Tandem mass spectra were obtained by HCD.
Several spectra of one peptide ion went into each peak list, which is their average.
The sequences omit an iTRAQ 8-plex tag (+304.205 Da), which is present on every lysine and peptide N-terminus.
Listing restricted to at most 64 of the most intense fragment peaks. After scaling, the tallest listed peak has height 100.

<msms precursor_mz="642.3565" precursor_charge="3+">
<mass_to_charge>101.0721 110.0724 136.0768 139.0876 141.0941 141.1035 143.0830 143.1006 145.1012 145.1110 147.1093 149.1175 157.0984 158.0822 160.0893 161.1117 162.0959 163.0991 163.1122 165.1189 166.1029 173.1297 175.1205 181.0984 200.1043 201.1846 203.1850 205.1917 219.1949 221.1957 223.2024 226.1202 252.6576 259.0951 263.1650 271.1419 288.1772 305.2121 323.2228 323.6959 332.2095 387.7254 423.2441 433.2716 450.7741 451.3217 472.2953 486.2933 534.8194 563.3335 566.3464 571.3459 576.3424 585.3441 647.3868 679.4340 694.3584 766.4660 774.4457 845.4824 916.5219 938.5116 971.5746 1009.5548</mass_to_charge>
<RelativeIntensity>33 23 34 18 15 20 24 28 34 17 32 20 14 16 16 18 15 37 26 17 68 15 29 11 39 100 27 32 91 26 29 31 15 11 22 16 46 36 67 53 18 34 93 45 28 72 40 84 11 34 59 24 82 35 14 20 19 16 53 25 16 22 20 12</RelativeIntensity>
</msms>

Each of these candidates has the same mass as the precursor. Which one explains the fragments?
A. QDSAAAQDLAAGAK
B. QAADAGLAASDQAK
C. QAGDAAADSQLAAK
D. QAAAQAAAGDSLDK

D, namely QAAAQAAAGDSLDK.

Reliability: 99%
Annotation: 451.3217 is y1, 566.3464 is y2, 774.4457 is b5, 433.2716 is b1, 200.1043 is AAG internal, 305.2121 is cleaved tag, 101.0721 is immonium Q, 845.4824 is b6, 938.5116 is y6, 679.4340 is y3, 916.5219 is b7, 271.1419 is AAQ internal, 766.4660 is y4, 1009.5548 is y7